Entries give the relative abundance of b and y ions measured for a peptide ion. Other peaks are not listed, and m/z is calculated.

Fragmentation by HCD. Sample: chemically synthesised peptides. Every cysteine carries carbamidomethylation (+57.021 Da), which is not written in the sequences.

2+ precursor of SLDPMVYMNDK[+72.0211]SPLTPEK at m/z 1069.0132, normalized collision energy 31
<peaks>
147.113; 206 (y1)
316.150; 117 (b3)
373.208; 999 (y3)
413.203; 156 (b4)
474.256; 242 (y4)
544.244; 154 (b5)
587.340; 29 (y5)
643.312; 332 (b6)
684.393; 340 (y6)
727.321; 27 (b12^2+)
771.425; 150 (y7)
806.375; 135 (b7)
882.913; 21 (b15^2+)
911.442; 135 (y15^2+)
937.416; 29 (b8)
971.541; 74 (y8)
1051.459; 29 (b9)
1086.568; 91 (y9)
1166.486; 19 (b10)
1200.611; 192 (y10)
1331.651; 190 (y11)
1366.602; 46 (b11)
1494.714; 258 (y12)
1593.783; 110 (y13)
1724.823; 14 (y14)
</peaks>

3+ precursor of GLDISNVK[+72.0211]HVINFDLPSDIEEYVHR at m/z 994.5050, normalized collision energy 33
<peaks>
171.113; 150 (b2)
175.119; 390 (y1)
286.140; 281 (b3)
312.178; 113 (y2)
568.309; 50 (b10^2+)
574.310; 143 (y4)
622.799; 280 (y10^2+)
679.341; 64 (y11^2+)
699.367; 48 (b7)
703.352; 162 (y5)
832.395; 292 (y6)
869.462; 263 (b15^2+)
945.479; 209 (y7)
1060.506; 176 (y8)
1135.611; 189 (b10)
1147.538; 300 (y9)
1191.608; 152 (y19^2+)
1244.591; 999 (y10)
1248.695; 200 (b11)
1357.675; 65 (y11)
1362.738; 81 (b12)
1472.702; 101 (y12)
1624.833; 126 (b14)
1737.917; 82 (b15)
</peaks>

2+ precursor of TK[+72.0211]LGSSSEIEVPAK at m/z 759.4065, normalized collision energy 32
<peaks>
147.113; 187 (y1)
218.150; 20 (y2)
302.171; 999 (b2)
315.203; 735 (y3)
367.190; 5 (b7^2+)
414.271; 196 (y4)
415.255; 320 (b3)
472.277; 70 (b4)
488.253; 4 (b9^2+)
543.314; 82 (y5)
559.309; 29 (b5)
656.398; 55 (y6)
785.440; 19 (y7)
872.472; 47 (y8)
959.504; 11 (y9)
1046.536; 42 (y10)
1103.558; 235 (y11)
1104.542; 124 (b10)
1203.610; 11 (b11)
1216.642; 486 (y12)
</peaks>

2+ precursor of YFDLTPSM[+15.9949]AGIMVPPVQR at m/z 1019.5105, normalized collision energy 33
<peaks>
175.119; 310 (y1)
303.178; 51 (y2)
311.139; 97 (b2)
426.166; 330 (b3)
499.299; 58 (y4)
596.352; 999 (y5)
607.823; 35 (y11^2+)
695.420; 119 (y6)
826.460; 239 (y7)
939.544; 73 (y8)
996.566; 231 (y9)
1067.603; 251 (y10)
1398.723; 210 (y13)
</peaks>

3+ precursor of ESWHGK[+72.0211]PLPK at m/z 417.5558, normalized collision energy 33
<peaks>
147.113; 168 (y1)
227.655; 80 (y4^2+)
244.166; 999 (y2)
357.250; 69 (y3)
424.753; 161 (y7^2+)
454.302; 201 (y4)
517.793; 15 (y8^2+)
540.220; 4 (b4)
561.309; 8 (y9^2+)
654.419; 8 (y5)
711.440; 90 (y6)
797.358; 13 (b6)
848.499; 38 (y7)
</peaks>

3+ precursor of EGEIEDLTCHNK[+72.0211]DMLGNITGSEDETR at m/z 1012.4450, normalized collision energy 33
<peaks>
175.119; 999 (y1)
187.071; 237 (b2)
316.114; 519 (b3)
429.198; 295 (b4)
558.241; 374 (b5)
</peaks>

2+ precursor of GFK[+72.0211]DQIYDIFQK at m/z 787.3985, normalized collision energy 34
<peaks>
147.113; 577 (y1)
205.097; 231 (b2)
275.171; 412 (y2)
405.213; 898 (b3)
422.240; 999 (y3)
520.240; 226 (b4)
535.324; 471 (y4)
650.351; 465 (y5)
813.414; 766 (y6)
926.498; 475 (y7)
1054.557; 212 (y8)
1169.584; 594 (y9)
1369.700; 201 (y10)
</peaks>

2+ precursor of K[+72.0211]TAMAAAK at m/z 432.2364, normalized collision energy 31
<peaks>
147.113; 489 (y1)
218.150; 328 (y2)
289.187; 184 (y3)
302.171; 269 (b2)
323.665; 9 (b6^2+)
360.224; 256 (y4)
373.208; 156 (b3)
491.265; 228 (y5)
504.249; 30 (b4)
562.302; 899 (y6)
575.286; 43 (b5)
646.323; 67 (b6)
663.349; 999 (y7)
717.360; 28 (b7)
</peaks>

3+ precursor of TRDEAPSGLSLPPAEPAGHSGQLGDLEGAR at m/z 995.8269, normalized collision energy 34
<peaks>
175.119; 552 (y1)
303.178; 260 (y3)
732.863; 616 (y15^2+)
929.956; 686 (y19^2+)
1015.517; 407 (y10)
1102.549; 504 (y11)
1127.569; 999 (b11)
1464.719; 441 (y15)
1521.754; 332 (b15)
</peaks>

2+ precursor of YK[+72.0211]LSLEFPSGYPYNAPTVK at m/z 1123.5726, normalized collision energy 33
<peaks>
147.113; 128 (y1)
246.181; 95 (y2)
347.229; 48 (y3)
364.187; 999 (b2)
444.282; 731 (y4)
477.271; 237 (b3)
515.319; 154 (y5)
564.303; 65 (b4)
629.362; 163 (y6)
792.425; 77 (y7)
889.478; 706 (y8)
1052.541; 74 (y9)
1109.563; 70 (y10)
1196.595; 101 (y11)
1293.647; 477 (y12)
1440.716; 121 (y13)
1569.758; 86 (y14)
</peaks>

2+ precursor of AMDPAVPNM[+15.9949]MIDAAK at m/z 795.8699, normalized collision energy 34
<peaks>
147.113; 138 (y1)
203.085; 84 (b2)
218.150; 43 (y2)
289.187; 71 (y3)
318.112; 119 (b3)
404.214; 74 (y4)
415.165; 50 (b4)
486.202; 167 (b5)
503.738; 94 (y9^2+)
517.298; 31 (y5)
553.273; 51 (y10^2+)
585.270; 212 (b6)
637.318; 35 (y12^2+)
909.417; 53 (y8)
1006.470; 999 (y9)
1105.538; 99 (y10)
1176.575; 44 (y11)
1273.628; 64 (y12)
</peaks>